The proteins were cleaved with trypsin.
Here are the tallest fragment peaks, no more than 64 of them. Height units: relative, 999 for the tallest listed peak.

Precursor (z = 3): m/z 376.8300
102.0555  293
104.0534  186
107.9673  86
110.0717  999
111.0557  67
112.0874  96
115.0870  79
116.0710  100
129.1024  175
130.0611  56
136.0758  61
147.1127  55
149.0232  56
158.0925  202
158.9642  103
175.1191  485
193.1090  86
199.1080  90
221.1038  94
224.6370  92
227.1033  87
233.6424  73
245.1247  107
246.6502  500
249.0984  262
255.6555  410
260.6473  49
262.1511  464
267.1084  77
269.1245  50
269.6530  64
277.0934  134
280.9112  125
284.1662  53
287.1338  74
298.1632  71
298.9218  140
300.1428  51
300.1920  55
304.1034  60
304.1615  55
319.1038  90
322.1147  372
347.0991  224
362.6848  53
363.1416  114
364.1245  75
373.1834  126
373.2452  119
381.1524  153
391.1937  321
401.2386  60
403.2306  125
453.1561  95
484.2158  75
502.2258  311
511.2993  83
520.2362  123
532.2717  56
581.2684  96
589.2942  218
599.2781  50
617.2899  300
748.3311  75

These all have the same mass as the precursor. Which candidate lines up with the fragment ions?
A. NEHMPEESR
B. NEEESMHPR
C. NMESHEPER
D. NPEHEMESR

(A)
Matched fragment ions of the b and y series: 7 for A, 1 for B, 2 for C and 3 for D.

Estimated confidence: 0.99
What each peak is: 175.1191 (y1); 262.1511 (y2); 391.1937 (y3); 520.2362 (y4); 617.2899 (y5); 748.3311 (y6); 381.1524 (b3); 158.0925 (y1-NH3); 245.1247 (y2-NH3); 373.1834 (y3-H2O); 502.2258 (y4-H2O); 599.2781 (y5-H2O); 300.1428 (y5-H2O^2); 363.1416 (b3-H2O); 364.1245 (b3-NH3); 199.1080 (internal PE-CO); 227.1033 (internal PE); 249.0984 (internal EH-H2O); 267.1084 (internal EH); 102.0555 (Imm-E); 104.0534 (Imm-M); 110.0717 (Imm-H); 112.0874 (Imm-R-NH3)